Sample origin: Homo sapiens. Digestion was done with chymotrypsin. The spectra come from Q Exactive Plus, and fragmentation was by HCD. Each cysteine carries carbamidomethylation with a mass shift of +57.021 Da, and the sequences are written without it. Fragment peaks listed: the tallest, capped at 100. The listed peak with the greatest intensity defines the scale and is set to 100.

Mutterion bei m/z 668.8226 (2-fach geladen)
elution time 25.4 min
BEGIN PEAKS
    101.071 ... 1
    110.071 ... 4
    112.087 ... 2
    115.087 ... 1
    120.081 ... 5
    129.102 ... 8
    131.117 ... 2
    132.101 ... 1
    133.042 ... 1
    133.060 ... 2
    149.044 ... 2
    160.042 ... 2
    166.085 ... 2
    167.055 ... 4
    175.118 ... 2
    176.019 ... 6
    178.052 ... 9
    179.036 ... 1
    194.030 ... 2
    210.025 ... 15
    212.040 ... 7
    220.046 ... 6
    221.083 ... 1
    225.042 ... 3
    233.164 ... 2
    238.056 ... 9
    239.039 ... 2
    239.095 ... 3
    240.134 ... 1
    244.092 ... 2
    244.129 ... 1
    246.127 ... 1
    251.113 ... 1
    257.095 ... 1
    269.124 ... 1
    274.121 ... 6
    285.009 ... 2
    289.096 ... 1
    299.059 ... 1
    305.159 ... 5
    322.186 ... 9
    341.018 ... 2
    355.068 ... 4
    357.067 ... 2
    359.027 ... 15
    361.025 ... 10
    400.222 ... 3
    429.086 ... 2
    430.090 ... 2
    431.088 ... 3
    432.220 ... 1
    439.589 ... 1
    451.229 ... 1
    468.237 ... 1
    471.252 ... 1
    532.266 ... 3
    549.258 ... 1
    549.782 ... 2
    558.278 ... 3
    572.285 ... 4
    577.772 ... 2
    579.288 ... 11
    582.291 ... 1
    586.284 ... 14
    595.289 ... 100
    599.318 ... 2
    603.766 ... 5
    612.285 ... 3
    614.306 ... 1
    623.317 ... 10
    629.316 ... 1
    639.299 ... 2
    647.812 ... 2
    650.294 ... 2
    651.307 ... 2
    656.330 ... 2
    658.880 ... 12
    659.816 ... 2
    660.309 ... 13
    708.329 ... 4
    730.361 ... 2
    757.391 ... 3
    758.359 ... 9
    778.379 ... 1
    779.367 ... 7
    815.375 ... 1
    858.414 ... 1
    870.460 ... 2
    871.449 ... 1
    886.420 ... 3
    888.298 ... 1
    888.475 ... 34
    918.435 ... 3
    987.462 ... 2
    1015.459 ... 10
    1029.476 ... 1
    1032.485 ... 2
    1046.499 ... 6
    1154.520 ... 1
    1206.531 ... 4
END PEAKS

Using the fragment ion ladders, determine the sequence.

The precursor's neutral mass is 1335.631 Da, given m/z 668.8226 and charge 2+.

Reading from the C-terminal end, the y series starts at water plus a proton (19.018):
y1 166.085: +147.067 = F
y2 322.186: +156.101 = R
y3 451.229: +129.043 = E
y? 579.288: +128.059 = a gap that could be Q, or A + G
y? 708.329: +129.041 = E
y? 779.367: +71.038 = A
From the end of the y ladder to the whole peptide (MH+): 557.27 = a stretch that the mass alone does not identify

b ions, from the N-terminus, starting at a proton (1.007):
b2 274.121: +273.114 = a gap that could be C(+57.02) + L/I, or S + W
b4 558.278: +284.157 = a gap that could be Q + R
b5 629.316: +71.038 = A
b6 758.359: +129.043 = E
b7 815.375: +57.016 = G
b8 886.420: +71.045 = A
b9 1015.459: +129.039 = E
Delta (MH+ - H2O - last b): 303.17 = a gap that could be F + R

The steps fix (273.114 Da)(284.157 Da)AEGAERF, where a mass stands for residues that they leave open.

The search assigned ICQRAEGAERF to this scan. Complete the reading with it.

Gap 273.114 -> IC[Carbamidomethyl] (273.115)
Gap 284.157 -> QR (284.160)
Its calculated mass is 1335.635 Da, and the precursor gives 1335.631.

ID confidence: secure
Peak annotations: immonium Q 101.071, immonium R-NH3 112.087, immonium F 120.081, immonium C(cam) 133.042, y1 166.085, a2 246.127, b2 274.121, y2-NH3 305.159, y2 322.186, y3 451.229, y8(2+) 468.237, y9(2+) 532.266, b4 558.278, b10-NH3(2+) 577.772, y5 579.288, b10(2+) 586.284, y10-NH3(2+) 603.766, y10(2+) 612.285, b5 629.316, precursor-H2O(2+) 659.816, precursor-NH3(2+) 660.309, y6 708.329, a6 730.361, b6 758.359, y7 779.367, b7 815.375, b8 886.420, y8-NH3 918.435, a9 987.462, b9 1015.459, y9-NH3 1046.499, y10-NH3 1206.531